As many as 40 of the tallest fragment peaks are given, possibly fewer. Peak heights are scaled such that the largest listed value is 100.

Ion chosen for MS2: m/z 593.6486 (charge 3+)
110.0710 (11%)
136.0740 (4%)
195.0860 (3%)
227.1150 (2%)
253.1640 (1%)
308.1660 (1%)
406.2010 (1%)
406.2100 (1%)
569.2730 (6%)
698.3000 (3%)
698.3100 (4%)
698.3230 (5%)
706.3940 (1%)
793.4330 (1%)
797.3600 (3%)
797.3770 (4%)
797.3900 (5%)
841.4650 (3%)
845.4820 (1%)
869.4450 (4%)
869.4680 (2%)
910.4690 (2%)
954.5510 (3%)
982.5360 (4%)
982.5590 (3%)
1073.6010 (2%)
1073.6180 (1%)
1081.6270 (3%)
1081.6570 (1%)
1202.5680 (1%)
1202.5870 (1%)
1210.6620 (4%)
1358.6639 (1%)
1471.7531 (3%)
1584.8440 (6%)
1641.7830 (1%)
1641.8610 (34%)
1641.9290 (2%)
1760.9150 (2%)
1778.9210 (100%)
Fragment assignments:
- Imm-H, 110.0710
- Imm-Y, 136.0740
- b2, 195.0860
- b3, 308.1660
- y4, 406.2010
- y5, 569.2730
- y6, 698.3100
- b6, 706.3940
- y7, 797.3770
- a7, 841.4650
- b7, 869.4680
- y8, 910.4690
- a8, 954.5510
- b8, 982.5360
- b9, 1081.6270
- y10, 1202.5680
- b10, 1210.6620
- y11, 1358.6639
- y12, 1471.7531
- y13, 1584.8440
- y14, 1641.8610
- precursor, 1778.9210
Assignment: HGLIREYIVEYSRSG - 0.99
Mods: none
Chemical formula: C79H123N23O24
Monoisotopic mass: 1777.9111 Da
Precursor mass error: +7.2 ppm
Matched intensity: 84%
Bond coverage: 11 of 14
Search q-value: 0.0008
Protein: Sortilin-related receptor (SORL1, Q92673)
Location: 1680-1694
Stretches of unproven order: S12-G15

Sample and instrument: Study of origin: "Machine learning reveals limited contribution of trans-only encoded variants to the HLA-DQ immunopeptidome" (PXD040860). The biological material was derived from Homo sapiens. Sample details: run type: fraction series; strain: IHW09061; material: HLA-homozygous B lymphoblastoid cells; medium: RPMI with 15% fetal bovine serum and sodium pyruvate; extract: HLA-DQ-bound peptides (SPVL3 antibody affinity eluate); fraction: RP-HPLC fraction 22. A protease was not used on the sample before the peptides were measured. Spectrometer: TripleTOF 5600.